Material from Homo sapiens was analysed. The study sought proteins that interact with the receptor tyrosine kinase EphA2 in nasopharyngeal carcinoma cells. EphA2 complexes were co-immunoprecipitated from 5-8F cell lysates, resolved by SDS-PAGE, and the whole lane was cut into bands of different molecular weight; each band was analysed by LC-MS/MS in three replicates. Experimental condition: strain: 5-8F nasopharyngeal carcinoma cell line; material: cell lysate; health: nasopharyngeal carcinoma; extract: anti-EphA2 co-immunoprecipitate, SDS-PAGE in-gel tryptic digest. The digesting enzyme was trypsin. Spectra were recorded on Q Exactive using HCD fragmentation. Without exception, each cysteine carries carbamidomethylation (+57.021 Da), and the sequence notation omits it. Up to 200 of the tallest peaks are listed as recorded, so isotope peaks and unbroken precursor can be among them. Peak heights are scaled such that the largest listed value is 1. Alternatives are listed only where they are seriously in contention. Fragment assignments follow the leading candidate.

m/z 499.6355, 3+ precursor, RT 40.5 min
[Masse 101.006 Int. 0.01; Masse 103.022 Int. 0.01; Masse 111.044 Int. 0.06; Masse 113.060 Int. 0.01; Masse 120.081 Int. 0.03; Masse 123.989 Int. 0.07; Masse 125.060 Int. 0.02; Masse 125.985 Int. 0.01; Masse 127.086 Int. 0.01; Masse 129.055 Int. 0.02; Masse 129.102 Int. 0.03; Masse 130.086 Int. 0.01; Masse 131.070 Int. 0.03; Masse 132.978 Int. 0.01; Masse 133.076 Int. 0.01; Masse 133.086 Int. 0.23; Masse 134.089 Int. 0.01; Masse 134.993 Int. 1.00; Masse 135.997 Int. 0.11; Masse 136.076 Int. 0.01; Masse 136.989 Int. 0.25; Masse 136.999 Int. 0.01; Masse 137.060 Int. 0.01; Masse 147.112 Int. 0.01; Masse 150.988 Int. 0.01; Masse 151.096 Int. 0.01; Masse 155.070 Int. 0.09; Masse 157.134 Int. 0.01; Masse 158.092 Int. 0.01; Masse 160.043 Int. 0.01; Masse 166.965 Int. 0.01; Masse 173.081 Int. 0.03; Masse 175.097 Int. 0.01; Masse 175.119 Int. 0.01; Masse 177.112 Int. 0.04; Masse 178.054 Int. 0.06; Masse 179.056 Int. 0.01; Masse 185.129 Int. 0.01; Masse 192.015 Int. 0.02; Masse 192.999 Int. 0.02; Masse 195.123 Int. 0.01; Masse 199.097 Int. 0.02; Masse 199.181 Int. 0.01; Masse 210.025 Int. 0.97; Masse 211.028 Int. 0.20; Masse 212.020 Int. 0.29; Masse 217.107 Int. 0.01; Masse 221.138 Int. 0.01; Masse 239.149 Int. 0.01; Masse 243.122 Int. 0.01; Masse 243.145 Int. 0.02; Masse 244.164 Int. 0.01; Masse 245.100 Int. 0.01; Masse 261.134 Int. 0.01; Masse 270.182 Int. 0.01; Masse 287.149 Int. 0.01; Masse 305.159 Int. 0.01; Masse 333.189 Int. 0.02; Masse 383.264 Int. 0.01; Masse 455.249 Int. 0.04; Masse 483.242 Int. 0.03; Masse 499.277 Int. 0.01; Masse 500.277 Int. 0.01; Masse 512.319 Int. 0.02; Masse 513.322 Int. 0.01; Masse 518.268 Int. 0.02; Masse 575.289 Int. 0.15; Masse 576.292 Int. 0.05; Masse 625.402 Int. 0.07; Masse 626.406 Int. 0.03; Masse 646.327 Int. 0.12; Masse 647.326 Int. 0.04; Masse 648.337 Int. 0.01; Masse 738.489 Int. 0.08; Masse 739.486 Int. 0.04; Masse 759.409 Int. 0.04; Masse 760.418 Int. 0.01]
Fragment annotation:
m/z 175.12: y1+ +R
m/z 333.19: y3+ +GT
m/z 518.27: y5+ +GQ
m/z 575.29: y6+ +G
m/z 646.33: y7+ +A
m/z 759.41: y8+ +L
m/z 243.15: b2+ +NK
m/z 512.32: b5+ +VAV
m/z 625.40: b6+ +L
m/z 738.49: b7+ +L
m/z 158.09: y1-NH3+
m/z 513.32: b5+ 13C
m/z 576.29: y6+ 13C
m/z 626.41: b6+ 13C
m/z 647.33: y7+ 13C
m/z 739.49: b7+ 13C
m/z 760.42: y8+ 13C
Proposed peptides:
- NKVAVLLLAGGQGTR - 90%
Mods: none
Molecular formula: C65H117N21O19
Precursor error: +0.8 ppm
Share of listed intensity explained: 15%
Backbone bonds with an ion: 9 of 14
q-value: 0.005
Order taken from the database: N1-K2, V3-V5, G11-Q12, G13-T14